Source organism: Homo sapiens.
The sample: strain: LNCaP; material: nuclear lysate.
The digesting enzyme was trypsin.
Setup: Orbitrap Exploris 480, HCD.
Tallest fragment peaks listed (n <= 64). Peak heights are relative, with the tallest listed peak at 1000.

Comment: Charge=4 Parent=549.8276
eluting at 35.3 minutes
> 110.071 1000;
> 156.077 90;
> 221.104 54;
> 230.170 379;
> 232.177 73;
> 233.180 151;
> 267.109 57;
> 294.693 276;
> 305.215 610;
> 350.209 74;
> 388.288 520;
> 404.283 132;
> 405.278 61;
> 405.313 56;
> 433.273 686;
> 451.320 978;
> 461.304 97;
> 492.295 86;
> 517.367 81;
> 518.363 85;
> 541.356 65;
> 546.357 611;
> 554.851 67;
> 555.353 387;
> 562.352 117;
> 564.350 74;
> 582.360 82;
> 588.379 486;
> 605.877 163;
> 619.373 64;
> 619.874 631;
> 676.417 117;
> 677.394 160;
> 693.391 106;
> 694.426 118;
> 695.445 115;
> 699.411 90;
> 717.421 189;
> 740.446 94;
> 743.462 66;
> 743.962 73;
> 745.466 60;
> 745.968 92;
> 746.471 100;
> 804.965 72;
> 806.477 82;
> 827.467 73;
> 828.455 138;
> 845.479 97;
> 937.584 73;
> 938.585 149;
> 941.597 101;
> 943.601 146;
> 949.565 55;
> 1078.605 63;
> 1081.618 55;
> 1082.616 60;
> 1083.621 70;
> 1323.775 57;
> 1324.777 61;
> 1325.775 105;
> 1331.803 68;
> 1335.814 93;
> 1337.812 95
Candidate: [TMTpro]-QIMK[TMTpro]EIQEHK[TMTpro] [99%]
PTMs: a TMTpro tag on the N-terminus, a TMTpro tag on K4 and a TMTpro tag on K10
Molecular formula: C79[13C]21H169N19[15N]6O26S
Protein: Septin-7 (SEPTIN7, Q16181)
Organism: Homo sapiens
Observed mass: 2195.281 Da
What each peak is: 110.071 Imm-H, 267.109 internal EH, 294.693 y2^2+, 305.215 tag ion, 350.209 y3-H2O^2+, 405.278 a1, 433.273 b1, 451.320 y1, 518.363 a2, 546.357 b2, 555.353 b4^2+, 562.352 internal K[TMTpro]E, 564.350 internal MK[TMTpro], 588.379 y2, 619.874 b5^2+, 676.417 b6^2+, 677.394 b3, 693.391 internal MK[TMTpro]E, 699.411 y3-H2O, 717.421 y3, 740.446 b7^2+, 804.965 b8^2+, 806.477 internal IMK[TMTpro]E, 827.467 y4-H2O, 828.455 y4-NH3, 845.479 y4